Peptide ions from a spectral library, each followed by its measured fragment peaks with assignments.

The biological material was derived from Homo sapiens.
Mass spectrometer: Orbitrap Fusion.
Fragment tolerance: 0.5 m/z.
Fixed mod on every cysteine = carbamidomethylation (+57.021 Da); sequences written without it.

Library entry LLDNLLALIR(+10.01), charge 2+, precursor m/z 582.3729
183.16 6
184.12 2
185.13 19 y1
199.17 66 a2
200.17 10
201.12 2
227.13 20 b2
228.08 6
229.14 3
230.06 8
267.24 3
280.23 6 y2-H2O
295.28 2
298.19 13 y2
341.28 3
342.27 8 b3
343.16 17
344.12 3
393.24 4 y3-H2O
410.28 3
411.25 22 y3
412.24 5 y3 M+1
428.23 4 a4
439.20 8 b4-NH3
440.22 2 b4-NH3 M+1
456.22 9 b4
457.21 2 b4 M+1
464.33 2 y4-H2O
481.38 3
482.37 42 y4
483.37 7 y4 M+1
510.19 2
524.29 9
525.30 4
527.24 4
541.32 3 a5
552.29 4 b5-NH3
569.32 4 b5
594.68 8
595.43 60 y5
596.35 16 y5 M+1
605.39 3
623.35 2
640.34 2
708.50 15 y6
709.45 6 y6 M+1
805.42 2 y7-NH3
821.81 3
822.53 32 y7
823.51 13 y7 M+1
919.48 3 y8-H2O
920.51 10 y8-NH3
921.55 4 y8-NH3 M+1
936.65 7
937.52 100 y8
938.47 56 y8 M+1
939.47 3
948.45 4
949.49 2
1033.51 5
1034.56 3
1050.55 17 y9
1051.58 11 y9 M+1
1061.57 3
Reliability: 0.99